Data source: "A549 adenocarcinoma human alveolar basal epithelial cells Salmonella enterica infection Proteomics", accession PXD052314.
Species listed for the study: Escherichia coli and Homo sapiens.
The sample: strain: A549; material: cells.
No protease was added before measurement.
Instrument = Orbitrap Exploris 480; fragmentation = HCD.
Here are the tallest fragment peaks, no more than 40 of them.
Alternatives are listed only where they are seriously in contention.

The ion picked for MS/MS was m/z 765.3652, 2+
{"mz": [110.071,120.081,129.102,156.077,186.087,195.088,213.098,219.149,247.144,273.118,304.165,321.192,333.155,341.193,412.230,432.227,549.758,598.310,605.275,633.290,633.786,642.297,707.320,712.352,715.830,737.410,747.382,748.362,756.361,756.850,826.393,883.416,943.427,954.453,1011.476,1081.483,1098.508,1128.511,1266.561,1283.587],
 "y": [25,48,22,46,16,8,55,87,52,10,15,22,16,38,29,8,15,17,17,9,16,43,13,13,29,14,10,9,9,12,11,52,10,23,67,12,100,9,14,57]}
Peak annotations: imm. H 110.071 | imm. F 120.081 | y1 156.077 | int. GQ 186.087 | y2-H2O 195.088 | y2 213.098 | a2 219.149 | b2 247.144 | int. GQS 273.118 | b3 304.165 | int. FGQ 333.155 | y3 341.193 | y4 412.230 | b4 432.227 | y11^2 549.758 | y5 598.310 | y12-NH3^2 605.275 | y13-H2O^2 633.290 | y13-NH3^2 633.786 | y13^2 642.297 | y14-NH3^2 707.320 | y6 712.352 | y14^2 715.830 | p-H2O^2 756.361 | p-NH3^2 756.850 | y7 826.393 | y8 883.416 | y9 954.453 | y10 1011.476 | y11-NH3 1081.483 | y11 1098.508 | y13-NH3 1266.561 | y13 1283.587
Ranked matches:
#1 VFGQSGAGNNWAKGH (almost certain, 99%)
PTMs: none
Precursor mass error: -0.8 ppm
Bond coverage: 14 of 14
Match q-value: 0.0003